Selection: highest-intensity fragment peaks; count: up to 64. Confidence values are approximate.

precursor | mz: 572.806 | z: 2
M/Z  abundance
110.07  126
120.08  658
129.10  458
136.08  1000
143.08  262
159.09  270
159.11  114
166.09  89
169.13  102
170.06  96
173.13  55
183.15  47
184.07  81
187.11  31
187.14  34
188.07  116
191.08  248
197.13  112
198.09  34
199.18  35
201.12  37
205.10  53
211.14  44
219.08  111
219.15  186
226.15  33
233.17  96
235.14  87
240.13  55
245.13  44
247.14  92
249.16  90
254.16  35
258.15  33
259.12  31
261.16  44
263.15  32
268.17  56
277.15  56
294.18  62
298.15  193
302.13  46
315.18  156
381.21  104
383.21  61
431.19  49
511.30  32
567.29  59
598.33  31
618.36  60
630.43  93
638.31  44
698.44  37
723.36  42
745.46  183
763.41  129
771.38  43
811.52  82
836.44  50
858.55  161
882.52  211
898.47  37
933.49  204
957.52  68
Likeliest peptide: VFFINTEKF
Conf.: 0.98
Next best: -
PTMs: none | Elemental formula: C57H81N11O14 | Theoretical neutral mass: 1143.5964 Da | Cleavages seen: 4 of 8 | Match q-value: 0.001 | Source protein: Platelet-activating factor acetylhydrolase 2, cytoplasmic (PAFAH2, Q99487) | Protein positions: 277-285 | Protein's organism: Homo sapiens | Observed mass: 1143.597 Da
Fragment matches:
ion	m/z
y1+	166.09
y2+	294.18
y5+	638.31
y7+	898.47
b2+	247.14
y2-NH3+	277.15
a2+	219.15
immonium F	120.08

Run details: The sample is from Homo sapiens. No protease was added before measurement. Mass spectrometer: orbitrap.